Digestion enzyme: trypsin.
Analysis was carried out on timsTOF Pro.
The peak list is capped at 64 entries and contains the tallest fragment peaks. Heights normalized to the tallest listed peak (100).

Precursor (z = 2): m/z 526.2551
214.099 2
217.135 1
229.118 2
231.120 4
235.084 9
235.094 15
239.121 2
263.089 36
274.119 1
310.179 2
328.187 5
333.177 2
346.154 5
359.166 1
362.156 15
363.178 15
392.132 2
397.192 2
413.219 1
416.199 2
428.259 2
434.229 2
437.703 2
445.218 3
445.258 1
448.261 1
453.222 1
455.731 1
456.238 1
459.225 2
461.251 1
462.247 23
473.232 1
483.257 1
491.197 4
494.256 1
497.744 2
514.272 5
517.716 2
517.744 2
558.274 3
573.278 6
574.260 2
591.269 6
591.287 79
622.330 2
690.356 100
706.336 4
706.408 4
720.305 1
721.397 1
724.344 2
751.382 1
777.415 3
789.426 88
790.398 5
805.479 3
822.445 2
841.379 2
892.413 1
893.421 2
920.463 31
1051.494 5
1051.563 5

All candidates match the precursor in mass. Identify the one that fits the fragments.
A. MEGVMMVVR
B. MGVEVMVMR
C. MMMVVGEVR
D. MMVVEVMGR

Result: D, MMVVEVMGR. The b and y ion matches total 1 for A, 1 for B, 3 for C and 8 for D.

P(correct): 99%
Assignments: 363.178 [y3]; 462.247 [y4]; 591.287 [y5]; 690.356 [y6]; 789.426 [y7]; 920.463 [y8]; 263.089 [b2]; 362.156 [b3]; 346.154 [y3-NH3]; 445.218 [y4-NH3]; 573.278 [y5-H2O]; 574.260 [y5-NH3]; 235.094 [a2]; 517.744 [prec-NH3++]; 229.118 [internal VE]; 328.187 [internal VVE]; 459.225 [internal MVVE]